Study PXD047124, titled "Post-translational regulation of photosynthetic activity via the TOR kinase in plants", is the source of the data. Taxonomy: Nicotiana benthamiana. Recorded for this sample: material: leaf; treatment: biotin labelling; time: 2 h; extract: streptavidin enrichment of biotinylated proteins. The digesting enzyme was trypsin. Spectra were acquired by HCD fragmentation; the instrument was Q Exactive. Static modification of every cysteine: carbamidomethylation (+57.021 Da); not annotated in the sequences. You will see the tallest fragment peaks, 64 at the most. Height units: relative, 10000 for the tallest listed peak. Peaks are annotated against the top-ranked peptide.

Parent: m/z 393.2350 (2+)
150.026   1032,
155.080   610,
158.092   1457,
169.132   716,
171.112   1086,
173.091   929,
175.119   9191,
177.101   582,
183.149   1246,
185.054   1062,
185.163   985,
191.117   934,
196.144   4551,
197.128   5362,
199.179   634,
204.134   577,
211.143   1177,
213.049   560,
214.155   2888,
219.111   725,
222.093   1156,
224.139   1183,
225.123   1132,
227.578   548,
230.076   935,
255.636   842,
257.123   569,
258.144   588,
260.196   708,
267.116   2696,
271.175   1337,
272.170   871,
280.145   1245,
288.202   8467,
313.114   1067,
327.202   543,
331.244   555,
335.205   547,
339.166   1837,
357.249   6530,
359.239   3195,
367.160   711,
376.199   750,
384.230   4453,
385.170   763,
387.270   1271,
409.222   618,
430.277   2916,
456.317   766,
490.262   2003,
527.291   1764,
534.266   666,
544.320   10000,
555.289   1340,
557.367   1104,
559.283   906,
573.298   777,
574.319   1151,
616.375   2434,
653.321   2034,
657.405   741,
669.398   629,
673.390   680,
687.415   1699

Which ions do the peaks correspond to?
[(175.119, "y1"), (288.202, "y2"), (359.239, "y3"), (430.277, "y4"), (544.320, "y5"), (657.405, "y6"), (158.092, "y1-NH3"), (271.175, "y2-NH3"), (527.291, "y5-NH3"), (224.139, "b2-H2O"), (225.123, "b2-NH3"), (339.166, "b3-NH3"), (409.222, "b4-H2O"), (214.155, "a2"), (384.230, "precursor-H2O 2+"), (257.123, "NAA internal")]

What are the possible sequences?
QINAALR, 0.99

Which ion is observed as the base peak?
The peak at m/z 544.320 belongs to y5, i.e. the last 5 residues (NAALR), charge 1+.